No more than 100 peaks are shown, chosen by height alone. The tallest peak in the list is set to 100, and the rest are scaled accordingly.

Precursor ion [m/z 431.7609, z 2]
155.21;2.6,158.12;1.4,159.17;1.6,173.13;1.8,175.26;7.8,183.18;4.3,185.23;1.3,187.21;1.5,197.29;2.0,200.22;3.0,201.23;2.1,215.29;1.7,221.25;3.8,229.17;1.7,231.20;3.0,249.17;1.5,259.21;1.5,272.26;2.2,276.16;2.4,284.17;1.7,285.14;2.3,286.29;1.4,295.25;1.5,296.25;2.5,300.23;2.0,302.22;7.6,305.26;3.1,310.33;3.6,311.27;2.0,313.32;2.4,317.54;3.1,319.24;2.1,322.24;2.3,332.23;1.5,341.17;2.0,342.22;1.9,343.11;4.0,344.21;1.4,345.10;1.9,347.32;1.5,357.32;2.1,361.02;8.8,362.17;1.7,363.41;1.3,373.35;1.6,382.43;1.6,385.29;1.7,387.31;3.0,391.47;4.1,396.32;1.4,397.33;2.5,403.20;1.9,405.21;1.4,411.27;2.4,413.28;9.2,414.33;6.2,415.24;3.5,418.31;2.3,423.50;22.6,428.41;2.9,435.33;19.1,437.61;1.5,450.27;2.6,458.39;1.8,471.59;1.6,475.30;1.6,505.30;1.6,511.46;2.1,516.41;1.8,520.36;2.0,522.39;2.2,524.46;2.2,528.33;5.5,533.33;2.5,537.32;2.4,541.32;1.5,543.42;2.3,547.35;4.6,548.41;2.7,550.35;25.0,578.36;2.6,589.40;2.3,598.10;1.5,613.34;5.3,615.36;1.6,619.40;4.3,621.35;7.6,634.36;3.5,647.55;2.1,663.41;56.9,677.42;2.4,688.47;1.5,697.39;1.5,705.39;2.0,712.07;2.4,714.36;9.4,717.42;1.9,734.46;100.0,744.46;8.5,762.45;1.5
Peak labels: 175.26 = y1 | 183.18 = b2-NH3 | 200.22 = b2 | 296.25 = b3-NH3 | 313.32 = b3 | 322.24 = y2 | 411.27 = b4-NH3 | 418.31 = y3-NH3 | 435.33 = y3 | 533.33 = y4-NH3 | 550.35 = y4 | 663.41 = y5 | 734.46 = y6
Peptide: KAIDLFR
Posterior probability: 0.99
Not ruled out: none
Mods: none | Calculated monoisotopic mass: 861.5072 Da | Error: +0.0 ppm | Share of listed intensity explained: 47% | Stretches of unproven order: none

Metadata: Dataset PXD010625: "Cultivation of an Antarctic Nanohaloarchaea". Experimental condition: run type: fraction series; organism: Candidatus Nanohaloarchaeum antarcticus with Halorubrum lacusprofundi (enrichment co-culture); material: cells (whole cell protein extract); extract: SDS-PAGE gel slice, in-gel trypsin digest; fraction: gel slice 52-95 kDa. The peptides result from digestion with trypsin. The instrument was Orbitrap Fusion Lumos. Fragment tolerance: 0.5 m/z.